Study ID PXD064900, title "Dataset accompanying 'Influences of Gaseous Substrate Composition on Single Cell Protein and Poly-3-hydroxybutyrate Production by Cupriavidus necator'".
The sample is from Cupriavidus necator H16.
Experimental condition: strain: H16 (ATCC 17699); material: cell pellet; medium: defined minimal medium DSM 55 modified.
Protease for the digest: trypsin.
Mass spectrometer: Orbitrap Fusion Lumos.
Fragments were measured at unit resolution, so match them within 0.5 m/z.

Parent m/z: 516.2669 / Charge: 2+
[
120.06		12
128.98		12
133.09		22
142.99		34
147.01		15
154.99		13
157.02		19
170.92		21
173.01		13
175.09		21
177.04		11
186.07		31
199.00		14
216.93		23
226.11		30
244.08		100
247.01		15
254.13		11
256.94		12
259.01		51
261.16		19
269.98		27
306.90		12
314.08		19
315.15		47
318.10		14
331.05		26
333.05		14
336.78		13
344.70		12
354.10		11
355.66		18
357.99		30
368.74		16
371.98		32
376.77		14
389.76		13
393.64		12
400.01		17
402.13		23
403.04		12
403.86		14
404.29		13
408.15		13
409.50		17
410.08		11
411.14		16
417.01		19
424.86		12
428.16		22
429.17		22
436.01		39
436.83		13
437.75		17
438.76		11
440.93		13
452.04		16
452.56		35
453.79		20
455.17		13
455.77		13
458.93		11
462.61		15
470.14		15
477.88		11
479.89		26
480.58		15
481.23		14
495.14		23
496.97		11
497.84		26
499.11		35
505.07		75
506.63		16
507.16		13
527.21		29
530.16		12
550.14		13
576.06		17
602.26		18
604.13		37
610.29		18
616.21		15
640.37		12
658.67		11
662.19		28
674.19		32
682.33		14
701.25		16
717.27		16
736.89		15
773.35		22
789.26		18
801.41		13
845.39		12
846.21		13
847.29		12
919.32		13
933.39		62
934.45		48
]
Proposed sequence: (pyro)-QM(ox)VM(ox)VLAPK (secure, 99%)
Modified residues: cyclisation to pyroglutamate on the N-terminus, oxidation on M2 and oxidation on M4 | Mass error: +0.1 ppm | Bond coverage: 7 of 8 | Measured neutral mass: 1030.519 Da | Order not fixed by the main ion series: Q1-M2
Interpreted peaks:
128.98	y1-H2O
147.01	y1
244.08	y2
259.01	b2
315.15	y3
357.99	b3
411.14	y4-NH3
428.16	y4
505.07	b4
507.16	parent-H2O(2+)
527.21	y5
604.13	b5
674.19	y6
717.27	b6
773.35	y7